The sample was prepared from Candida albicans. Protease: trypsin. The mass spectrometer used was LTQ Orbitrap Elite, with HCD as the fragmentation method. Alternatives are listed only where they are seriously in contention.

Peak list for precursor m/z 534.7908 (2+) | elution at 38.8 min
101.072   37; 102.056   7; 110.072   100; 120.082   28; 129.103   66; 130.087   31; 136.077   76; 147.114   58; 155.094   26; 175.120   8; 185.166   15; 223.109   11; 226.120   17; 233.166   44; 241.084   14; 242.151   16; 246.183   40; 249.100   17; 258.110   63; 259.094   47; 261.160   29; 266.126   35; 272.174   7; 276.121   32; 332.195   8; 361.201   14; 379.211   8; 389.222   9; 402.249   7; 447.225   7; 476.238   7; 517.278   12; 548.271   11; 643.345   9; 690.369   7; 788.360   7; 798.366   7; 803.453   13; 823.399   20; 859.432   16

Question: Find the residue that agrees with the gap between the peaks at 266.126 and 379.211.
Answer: They sit 113.085 apart, and that matches leucine or isoleucine (L/I) (residue mass 113.084).

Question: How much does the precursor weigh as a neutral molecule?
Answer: Using (m/z − 1.00728) × 2, the mass is 1067.567 Da.

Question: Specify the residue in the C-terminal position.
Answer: Lysine, K.

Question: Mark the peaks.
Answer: 147.114 (y1); 246.183 (y2); 476.238 (y4); 690.369 (y6); 803.453 (y7); 266.126 (b2); 379.211 (b3); 823.399 (b7); 129.103 (y1-H2O); 130.087 (y1-NH3); 249.100 (b2-NH3); 361.201 (b3-H2O); 101.072 (imm Q); 110.072 (imm H)

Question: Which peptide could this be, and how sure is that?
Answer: HQLTIDDVK
Probability: 0.99
Probably co-isolated: KSGLAEGYSYTDANK (3+), giving 332.195 (y3); 447.225 (y4); 548.271 (y5); 643.345 (b7); 798.366 (y7)